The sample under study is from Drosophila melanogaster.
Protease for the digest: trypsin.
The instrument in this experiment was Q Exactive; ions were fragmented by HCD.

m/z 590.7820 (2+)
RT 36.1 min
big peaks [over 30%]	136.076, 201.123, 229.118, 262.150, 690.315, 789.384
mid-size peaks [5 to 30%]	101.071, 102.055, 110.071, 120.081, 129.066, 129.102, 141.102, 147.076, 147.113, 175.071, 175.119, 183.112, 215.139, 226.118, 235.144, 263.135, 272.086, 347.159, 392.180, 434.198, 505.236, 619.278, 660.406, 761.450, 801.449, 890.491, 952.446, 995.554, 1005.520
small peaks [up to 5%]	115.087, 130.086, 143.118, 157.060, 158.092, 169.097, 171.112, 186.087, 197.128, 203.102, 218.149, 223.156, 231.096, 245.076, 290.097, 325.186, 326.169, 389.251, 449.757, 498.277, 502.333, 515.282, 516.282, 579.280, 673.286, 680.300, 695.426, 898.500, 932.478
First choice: DLYVANAGDSR
Confidence: high
Runners-up: nothing close
PTMs: none
Molecular formula: C49H77N15O19
Precursor mass error: -2.2 ppm
Bonds covered: 8 of 10
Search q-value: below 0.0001
Observed mass: 1179.549 Da
Order taken from the database: D1-L2, G8-D9
Annotated peaks:
* 175.119 = y1 +R
* 262.150 = y2 +S
* 434.198 = y4 +GD
* 505.236 = y5 +A
* 619.278 = y6 +N
* 690.315 = y7 +A
* 789.384 = y8 +V
* 952.446 = y9 +Y
* 229.118 = b2 +DL
* 392.180 = b3 +Y
* 158.092 = y1-NH3
* 673.286 = y7-NH3
* 201.123 = a2
* 101.071 = internal-AG-CO
* 129.066 = internal-AG
* 143.118 = internal-VA-CO
* 171.112 = internal-VA
* 186.087 = internal-AN
* 136.076 = immonium Y